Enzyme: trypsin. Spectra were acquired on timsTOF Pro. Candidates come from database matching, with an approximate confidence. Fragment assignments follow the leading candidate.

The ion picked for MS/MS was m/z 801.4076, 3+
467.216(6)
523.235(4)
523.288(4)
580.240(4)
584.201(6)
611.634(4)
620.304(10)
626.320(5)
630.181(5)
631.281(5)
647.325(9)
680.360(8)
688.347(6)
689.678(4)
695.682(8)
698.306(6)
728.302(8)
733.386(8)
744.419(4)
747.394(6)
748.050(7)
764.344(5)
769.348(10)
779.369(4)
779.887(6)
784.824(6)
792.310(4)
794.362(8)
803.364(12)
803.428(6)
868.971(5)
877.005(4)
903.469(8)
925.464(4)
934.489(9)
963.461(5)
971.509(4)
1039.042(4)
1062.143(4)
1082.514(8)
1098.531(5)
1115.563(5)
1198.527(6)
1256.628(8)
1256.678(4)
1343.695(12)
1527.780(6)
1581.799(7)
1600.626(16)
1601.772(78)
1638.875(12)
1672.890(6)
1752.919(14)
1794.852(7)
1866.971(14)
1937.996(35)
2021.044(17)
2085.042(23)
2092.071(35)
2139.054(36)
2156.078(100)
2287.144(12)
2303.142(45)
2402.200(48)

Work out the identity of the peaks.
620.304 -> y5, 695.682 -> y18^3, 733.386 -> y6, 764.344 -> b7, 925.464 -> y16-NH3^2, 963.461 -> b17-NH3^2, 1256.628 -> y10, 1256.678 -> b12-H2O, 1638.875 -> y14, 1752.919 -> y15, 1866.971 -> y16, 1937.996 -> y17, 2021.044 -> y18-CH4SO, 2085.042 -> y18, 2092.071 -> y19-CH4SO, 2139.054 -> y19-NH3, 2156.078 -> y19, 2303.142 -> y20, 2402.200 -> prec

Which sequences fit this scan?
1. VFAM[Oxidation]ANNLVAVKEEHIC[Carbamidomethyl]EAIK (0.99)